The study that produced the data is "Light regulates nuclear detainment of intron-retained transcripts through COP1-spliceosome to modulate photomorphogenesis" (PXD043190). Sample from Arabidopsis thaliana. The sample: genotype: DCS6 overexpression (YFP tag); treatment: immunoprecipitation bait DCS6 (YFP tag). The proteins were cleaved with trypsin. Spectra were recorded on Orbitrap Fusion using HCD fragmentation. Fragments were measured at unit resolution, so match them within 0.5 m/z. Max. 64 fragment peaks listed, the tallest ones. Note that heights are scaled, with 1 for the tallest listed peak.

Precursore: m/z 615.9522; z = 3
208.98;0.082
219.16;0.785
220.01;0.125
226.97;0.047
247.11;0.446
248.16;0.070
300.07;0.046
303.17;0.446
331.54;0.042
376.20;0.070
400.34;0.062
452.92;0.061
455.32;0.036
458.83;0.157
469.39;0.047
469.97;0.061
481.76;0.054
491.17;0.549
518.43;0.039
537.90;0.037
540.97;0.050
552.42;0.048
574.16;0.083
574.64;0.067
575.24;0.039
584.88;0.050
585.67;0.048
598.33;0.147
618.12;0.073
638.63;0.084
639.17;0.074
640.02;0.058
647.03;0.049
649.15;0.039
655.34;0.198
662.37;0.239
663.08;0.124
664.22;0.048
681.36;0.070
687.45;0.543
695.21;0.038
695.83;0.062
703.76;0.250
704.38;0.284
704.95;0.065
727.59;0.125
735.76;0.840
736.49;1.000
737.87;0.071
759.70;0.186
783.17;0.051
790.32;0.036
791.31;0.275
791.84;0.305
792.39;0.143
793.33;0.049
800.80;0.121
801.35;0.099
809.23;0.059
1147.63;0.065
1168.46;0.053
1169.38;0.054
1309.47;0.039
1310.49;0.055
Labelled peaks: 219.16 is a2; 247.11 is b2; 303.17 is y2; 376.20 is b3; 458.83 is y11+++; 491.17 is y12+++; 574.16 is y9++; 638.63 is y10++; 662.37 is y5; 681.36 is b6-H2O; 687.45 is y11++; 735.76 is y12++; 790.32 is y6; 791.31 is y13-H2O++; 800.80 is y13++; 1147.63 is y9
Match: FVEPPENNEKPM[+15.9949]DQR (0.99)
Formula: C78H120N22O28S
Explained intensity: 49%
Precursor neutral mass: 1844.835 Da
Order taken from the database: F1-V2, N7-E9, P11-D13, Q14-R15